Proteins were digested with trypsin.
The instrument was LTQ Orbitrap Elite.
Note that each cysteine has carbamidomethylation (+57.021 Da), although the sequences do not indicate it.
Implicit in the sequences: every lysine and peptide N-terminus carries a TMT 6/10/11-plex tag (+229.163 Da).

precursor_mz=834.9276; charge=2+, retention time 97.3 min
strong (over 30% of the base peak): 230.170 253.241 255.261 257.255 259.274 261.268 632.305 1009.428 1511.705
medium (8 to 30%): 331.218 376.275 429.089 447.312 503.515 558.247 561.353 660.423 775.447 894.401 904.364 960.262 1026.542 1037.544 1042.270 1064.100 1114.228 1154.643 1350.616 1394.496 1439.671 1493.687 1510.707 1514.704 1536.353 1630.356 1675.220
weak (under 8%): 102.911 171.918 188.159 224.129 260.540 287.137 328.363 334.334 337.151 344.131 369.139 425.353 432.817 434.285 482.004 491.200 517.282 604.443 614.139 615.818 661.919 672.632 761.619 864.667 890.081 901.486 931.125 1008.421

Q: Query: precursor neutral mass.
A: Result 1667.841 Da; calc: (m/z − 1.00728) × 2.

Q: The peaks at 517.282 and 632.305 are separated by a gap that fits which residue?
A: Subtraction gives 115.023, which matches the residue mass of aspartate (D) (115.027).

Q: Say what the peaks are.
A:
mz,ion
376.28,y1
447.31,y2
561.35,y3
660.42,y4
775.45,y5
1037.54,y7
517.28,b3
632.31,b4
894.40,b6
1009.43,b7
331.22,a1
230.17,intact tag

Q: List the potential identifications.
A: ESADFDDVNAK, 99%

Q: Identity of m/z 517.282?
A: At m/z 517.282 the ion is b3, which denotes the first 3 residues (ESA), charge 1+.

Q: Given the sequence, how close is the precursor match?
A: Calculated m/z 834.9277 implies an error of -0.1 ppm.

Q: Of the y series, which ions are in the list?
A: y1, y2, y3, y4, y5 and y7.

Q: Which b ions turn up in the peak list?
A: b3, b4, b6 and b7.